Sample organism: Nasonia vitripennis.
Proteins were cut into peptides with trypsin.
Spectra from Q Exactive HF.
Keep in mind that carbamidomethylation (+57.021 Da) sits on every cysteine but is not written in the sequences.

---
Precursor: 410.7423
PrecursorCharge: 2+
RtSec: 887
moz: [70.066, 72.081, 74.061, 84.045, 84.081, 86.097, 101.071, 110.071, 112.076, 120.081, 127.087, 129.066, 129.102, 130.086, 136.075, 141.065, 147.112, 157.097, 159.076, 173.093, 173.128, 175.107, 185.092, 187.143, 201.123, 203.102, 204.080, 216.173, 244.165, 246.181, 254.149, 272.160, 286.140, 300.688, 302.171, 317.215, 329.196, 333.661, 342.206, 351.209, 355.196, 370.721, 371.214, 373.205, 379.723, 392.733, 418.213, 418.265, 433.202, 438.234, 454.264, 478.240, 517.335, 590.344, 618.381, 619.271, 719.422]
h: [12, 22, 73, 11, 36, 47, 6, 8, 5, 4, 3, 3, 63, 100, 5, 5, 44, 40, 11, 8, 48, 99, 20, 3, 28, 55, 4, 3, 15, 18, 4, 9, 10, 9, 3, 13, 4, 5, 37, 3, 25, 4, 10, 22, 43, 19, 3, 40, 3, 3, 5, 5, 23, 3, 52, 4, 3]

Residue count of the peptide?
Peptide length = 8 residues.

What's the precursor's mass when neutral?
819.470 Da = 2 × (m/z − 1.00728).

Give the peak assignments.
y1 +K = 147.11, y2 +V = 246.18, y3 +A = 317.22, y4 +T = 418.27, y5 +V = 517.34, y6 +T = 618.38, y7 +T = 719.42, b2 +TT = 203.10, y1-H2O = 129.10, y1-NH3 = 130.09, y4-NH3 2+ = 201.12, y6-H2O 2+ = 300.69, y7-H2O 2+ = 351.21, b2-H2O = 185.09, b3-H2O = 286.14, a1 = 74.06, a2 = 175.11, int(TA) = 173.09, int(VTA-H2O) = 254.15, int(VTA) = 272.16, int(TTV) = 302.17, int(TVTA) = 373.21, imm. V = 72.08, imm. K-NH3 = 84.08

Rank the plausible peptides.
TTTVTAVK
Conf.: 99%